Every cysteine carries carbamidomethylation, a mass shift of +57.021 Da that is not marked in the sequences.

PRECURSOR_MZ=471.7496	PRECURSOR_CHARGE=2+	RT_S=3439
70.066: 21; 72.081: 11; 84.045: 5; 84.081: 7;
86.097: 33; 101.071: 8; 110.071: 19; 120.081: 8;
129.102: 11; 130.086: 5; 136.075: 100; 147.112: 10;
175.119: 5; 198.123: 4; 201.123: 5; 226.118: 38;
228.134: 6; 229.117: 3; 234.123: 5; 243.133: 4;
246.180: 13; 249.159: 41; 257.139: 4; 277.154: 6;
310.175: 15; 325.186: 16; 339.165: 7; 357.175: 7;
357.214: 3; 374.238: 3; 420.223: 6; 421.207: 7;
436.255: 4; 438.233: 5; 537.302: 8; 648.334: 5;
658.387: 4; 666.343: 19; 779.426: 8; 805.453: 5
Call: YLEVQYK 99%
Molecular formula: C45H67N9O13; Calculated monoisotopic mass: 941.4858 Da; Error: -1.3 ppm; Bond coverage: 6 of 6; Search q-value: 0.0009; From protein: Cell adhesion molecule 1 (Cadm1, Q8R5M8); Neutral mass: 941.485 Da
Peak labels: 72.081 = immonium V | 84.045 = immonium E-18 | 84.081 = immonium K-17 | 86.097 = immonium L/I | 101.071 = immonium Q | 129.102 = y1-18 | 130.086 = y1-17 | 136.075 = immonium Y | 147.112 = y1 | 201.123 = int EV-28 | 228.134 = int VQ | 229.117 = int EV | 243.133 = int LE | 249.159 = a2 | 277.154 = b2 | 310.175 = y2 | 339.165 = int EVQ-18 | 357.175 = int EVQ | 420.223 = y3-18 | 421.207 = y3-17 | 438.233 = y3 | 537.302 = y4 | 648.334 = y5-18 | 666.343 = y5 | 779.426 = y6

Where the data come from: This sample is of Mus musculus origin. Experimental condition: genotype: wild type. Digestion: trypsin. Spectra were acquired by HCD fragmentation; the instrument was Q Exactive Plus.